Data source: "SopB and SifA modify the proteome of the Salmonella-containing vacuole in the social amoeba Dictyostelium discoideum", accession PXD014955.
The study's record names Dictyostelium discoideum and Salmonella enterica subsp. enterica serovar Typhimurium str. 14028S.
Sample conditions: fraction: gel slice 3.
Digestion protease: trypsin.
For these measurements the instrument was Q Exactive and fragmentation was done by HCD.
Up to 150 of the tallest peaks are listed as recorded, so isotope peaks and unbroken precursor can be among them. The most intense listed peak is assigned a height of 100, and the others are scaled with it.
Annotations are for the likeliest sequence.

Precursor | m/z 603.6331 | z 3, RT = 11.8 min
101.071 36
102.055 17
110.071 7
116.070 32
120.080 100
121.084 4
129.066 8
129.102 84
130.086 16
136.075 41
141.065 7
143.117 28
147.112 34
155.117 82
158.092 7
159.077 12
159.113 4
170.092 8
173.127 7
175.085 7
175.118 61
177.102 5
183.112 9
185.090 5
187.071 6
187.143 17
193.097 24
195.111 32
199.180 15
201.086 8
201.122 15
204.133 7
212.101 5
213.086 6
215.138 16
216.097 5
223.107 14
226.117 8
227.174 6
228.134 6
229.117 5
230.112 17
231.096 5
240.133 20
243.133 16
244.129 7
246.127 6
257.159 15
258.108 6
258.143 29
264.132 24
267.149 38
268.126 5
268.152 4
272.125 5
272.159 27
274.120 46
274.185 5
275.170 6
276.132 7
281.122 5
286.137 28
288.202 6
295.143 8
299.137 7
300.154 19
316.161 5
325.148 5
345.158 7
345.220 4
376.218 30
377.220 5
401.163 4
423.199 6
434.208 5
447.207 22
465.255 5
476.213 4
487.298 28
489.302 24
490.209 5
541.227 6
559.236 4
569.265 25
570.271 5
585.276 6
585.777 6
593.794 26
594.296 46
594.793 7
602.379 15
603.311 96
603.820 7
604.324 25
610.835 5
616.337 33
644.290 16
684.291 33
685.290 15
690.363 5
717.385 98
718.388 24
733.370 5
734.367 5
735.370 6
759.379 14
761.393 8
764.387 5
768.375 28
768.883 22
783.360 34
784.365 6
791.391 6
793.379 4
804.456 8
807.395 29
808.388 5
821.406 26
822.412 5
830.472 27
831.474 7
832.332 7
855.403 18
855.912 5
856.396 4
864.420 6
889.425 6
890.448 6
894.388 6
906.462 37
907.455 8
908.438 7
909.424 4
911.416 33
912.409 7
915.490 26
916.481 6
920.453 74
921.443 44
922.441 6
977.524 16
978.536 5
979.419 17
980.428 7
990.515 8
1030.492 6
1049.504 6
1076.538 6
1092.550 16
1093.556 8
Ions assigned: 101.071 = Q immonium, 102.055 = E immonium, 120.080 = F immonium, 121.084 = F immonium 13C, 158.092 = y(1)-NH3, 175.118 = y(1), 246.127 = a(2), 274.120 = b(2), 288.202 = y(2), 300.154 = y(5)-NH3 2+, 345.158 = b(3), 487.298 = y(4), 490.209 = b(8) 2+, 610.835 = y(10) 2+, 616.337 = y(5), 717.385 = y(6), 718.388 = y(6) 13C, 759.379 = y(13)-H2O 2+, 768.375 = y(13) 2+, 830.472 = y(7), 831.474 = y(7) 13C, 977.524 = y(8), 978.536 = y(8) 13C, 979.419 = b(8), 980.428 = b(8) 13C, 1092.550 = y(9), 1093.556 = y(9) 13C
First choice: [+43.0058]-VMAEDKDFITEAQIR [80%]; anything else [20%]
Measured neutral mass: 1807.877 Da